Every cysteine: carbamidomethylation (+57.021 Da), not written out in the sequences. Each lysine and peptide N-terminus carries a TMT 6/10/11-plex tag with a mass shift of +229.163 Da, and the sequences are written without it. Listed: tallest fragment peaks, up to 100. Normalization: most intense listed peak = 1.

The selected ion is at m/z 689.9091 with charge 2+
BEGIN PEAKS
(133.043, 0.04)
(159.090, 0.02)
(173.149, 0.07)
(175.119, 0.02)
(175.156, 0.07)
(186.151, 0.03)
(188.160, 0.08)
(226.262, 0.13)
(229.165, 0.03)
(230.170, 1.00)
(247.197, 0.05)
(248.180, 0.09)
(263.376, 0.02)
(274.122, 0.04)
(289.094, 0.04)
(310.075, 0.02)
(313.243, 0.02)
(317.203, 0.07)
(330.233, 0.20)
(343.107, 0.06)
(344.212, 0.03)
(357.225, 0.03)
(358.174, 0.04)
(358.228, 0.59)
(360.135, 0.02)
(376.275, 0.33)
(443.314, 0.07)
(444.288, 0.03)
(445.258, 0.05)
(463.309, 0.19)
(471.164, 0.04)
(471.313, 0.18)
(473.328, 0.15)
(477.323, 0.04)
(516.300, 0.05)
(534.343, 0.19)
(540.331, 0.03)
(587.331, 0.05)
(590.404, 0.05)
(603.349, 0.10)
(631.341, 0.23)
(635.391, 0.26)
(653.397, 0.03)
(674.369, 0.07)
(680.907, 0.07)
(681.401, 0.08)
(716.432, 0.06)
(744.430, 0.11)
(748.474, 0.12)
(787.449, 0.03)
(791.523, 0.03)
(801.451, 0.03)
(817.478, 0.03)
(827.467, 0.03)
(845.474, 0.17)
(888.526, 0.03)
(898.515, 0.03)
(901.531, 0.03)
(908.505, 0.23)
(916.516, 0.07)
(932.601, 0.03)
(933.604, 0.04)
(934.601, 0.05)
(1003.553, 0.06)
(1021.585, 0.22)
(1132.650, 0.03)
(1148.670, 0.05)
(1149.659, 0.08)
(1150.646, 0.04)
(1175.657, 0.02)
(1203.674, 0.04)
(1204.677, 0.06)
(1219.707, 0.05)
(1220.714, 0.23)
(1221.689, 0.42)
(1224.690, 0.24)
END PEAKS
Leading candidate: QLCLTASK
Reliability: firm, 99%
Modified residues: only the fixed ones; Molecular formula: C54[13C]8H109N13[15N]2O17S; Mass error: -1.4 ppm; Share of listed intensity explained: 60%; From protein: Pre-mRNA-splicing factor CWC22 homolog (CWC22, Q9HCG8); Precursor neutral mass: 1377.804 Da; Residues the ladder does not order: none
What each peak is:
ion	m/z
C(cam) immonium	133.043
cleaved tag	230.170
int. LC	274.122
a1	330.233
b1	358.228
y1	376.275
a2	443.314
y2	463.309
b2	471.313
y3	534.343
a3	603.349
b3	631.341
y4	635.391
p-H2O^2	680.907
p-NH3^2	681.401
a4	716.432
b4	744.430
y5	748.474
a5	817.478
b5-H2O	827.467
b5	845.474
y6	908.505
b6	916.516
b7	1003.553
y7	1021.585

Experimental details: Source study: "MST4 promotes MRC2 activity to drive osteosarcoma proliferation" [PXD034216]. Taxon: Homo sapiens. Sample details: strain: SaOS-2; material: osteosarcoma cells; tmt mix: MST4 overexpression and empty vector control, three replicates each. Protein digestion was performed with trypsin. MS/MS on Orbitrap Fusion, fragmentation by HCD.